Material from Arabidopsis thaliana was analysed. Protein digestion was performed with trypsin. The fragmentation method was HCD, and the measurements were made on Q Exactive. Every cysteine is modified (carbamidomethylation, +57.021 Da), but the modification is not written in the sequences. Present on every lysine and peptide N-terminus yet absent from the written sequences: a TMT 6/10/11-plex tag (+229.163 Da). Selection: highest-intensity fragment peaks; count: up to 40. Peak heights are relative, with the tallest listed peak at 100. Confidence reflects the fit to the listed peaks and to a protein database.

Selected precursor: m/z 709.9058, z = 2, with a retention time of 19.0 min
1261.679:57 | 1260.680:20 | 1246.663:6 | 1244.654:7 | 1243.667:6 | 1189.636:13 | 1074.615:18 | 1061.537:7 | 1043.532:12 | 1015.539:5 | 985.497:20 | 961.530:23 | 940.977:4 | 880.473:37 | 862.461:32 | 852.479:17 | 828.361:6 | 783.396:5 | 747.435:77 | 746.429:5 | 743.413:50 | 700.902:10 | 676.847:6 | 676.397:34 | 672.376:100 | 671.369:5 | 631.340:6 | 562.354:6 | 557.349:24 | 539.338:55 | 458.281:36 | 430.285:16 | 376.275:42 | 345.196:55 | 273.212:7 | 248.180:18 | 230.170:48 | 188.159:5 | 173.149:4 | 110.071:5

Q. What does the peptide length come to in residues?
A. 8 amino acid residues.

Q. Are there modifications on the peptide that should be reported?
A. Modifications to report: none.

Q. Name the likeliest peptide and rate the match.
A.
- DIVDAHYK - 0.99

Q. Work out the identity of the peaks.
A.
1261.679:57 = ? | 1260.680:20 = ? | 1246.663:6 = ? | 1244.654:7 = ? | 1243.667:6 = ? | 1189.636:13 = ? | 1074.615:18 = y7 | 1061.537:7 = ? | 1043.532:12 = b7 | 1015.539:5 = a7 | 985.497:20 = ? | 961.530:23 = y6 | 940.977:4 = ? | 880.473:37 = b6 | 862.461:32 = y5 | 852.479:17 = a6 | 828.361:6 = ? | 783.396:5 = ? | 747.435:77 = y4 | 746.429:5 = ? | 743.413:50 = b5 | 700.902:10 = precursor-18(2+) | 676.847:6 = ? | 676.397:34 = y3 | 672.376:100 = b4 | 671.369:5 = ? | 631.340:6 = ? | 562.354:6 = ? | 557.349:24 = b3 | 539.338:55 = y2 | 458.281:36 = b2 | 430.285:16 = a2 | 376.275:42 = y1 | 345.196:55 = b1 | 273.212:7 = ? | 248.180:18 = ? | 230.170:48 = intact tag | 188.159:5 = ? | 173.149:4 = ? | 110.071:5 = immonium H